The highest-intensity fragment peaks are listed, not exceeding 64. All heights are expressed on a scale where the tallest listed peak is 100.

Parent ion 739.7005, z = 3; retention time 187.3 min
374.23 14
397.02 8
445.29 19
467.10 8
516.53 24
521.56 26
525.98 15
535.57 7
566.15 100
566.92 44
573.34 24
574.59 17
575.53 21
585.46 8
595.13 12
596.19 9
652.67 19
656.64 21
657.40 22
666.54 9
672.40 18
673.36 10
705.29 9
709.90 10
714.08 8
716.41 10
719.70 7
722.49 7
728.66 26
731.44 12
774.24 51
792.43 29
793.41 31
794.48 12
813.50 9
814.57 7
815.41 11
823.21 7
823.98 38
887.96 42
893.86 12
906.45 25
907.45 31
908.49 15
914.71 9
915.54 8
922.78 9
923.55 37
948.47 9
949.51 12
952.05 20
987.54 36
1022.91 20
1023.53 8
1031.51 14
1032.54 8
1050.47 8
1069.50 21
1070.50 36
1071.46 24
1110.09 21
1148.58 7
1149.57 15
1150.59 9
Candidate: (tmt)-FNVDGWTVYNPVEEYR
Probability: 99%
Alternative assignments: none found
PTMs: a TMT 6/10/11-plex tag on the N-terminus; Formula: C100[13C]4H146N23[15N]O30; Explained intensity: 25%; Backbone bonds with an ion: 7 of 15; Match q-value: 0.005; Source protein: Myotubularin (MTM1, Q13496); Residues: 159-174; Protein's organism: Homo sapiens; Measured neutral mass: 2216.080 Da; Stretches of unproven order: F1-D4, T7-V8, P11-E13, E14-R16
Interpreted peaks:
467.10,y(3)
535.57,y(8)++
566.15,b(8)-H2O++
573.34,b(3)-NH3
656.64,b(9)++
705.29,b(4)
728.66,y(11)++
792.43,y(6)
906.45,y(7)
948.47,b(6)
1031.51,b(7)-H2O
1069.50,y(8)
1148.58,b(8)

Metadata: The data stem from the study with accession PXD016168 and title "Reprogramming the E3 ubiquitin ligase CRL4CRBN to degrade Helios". The origin of the sample is Homo sapiens. Digested with trypsin. Run on Orbitrap Fusion Lumos, fragmented with CID. Fragment m/z values are accurate only to about 0.5.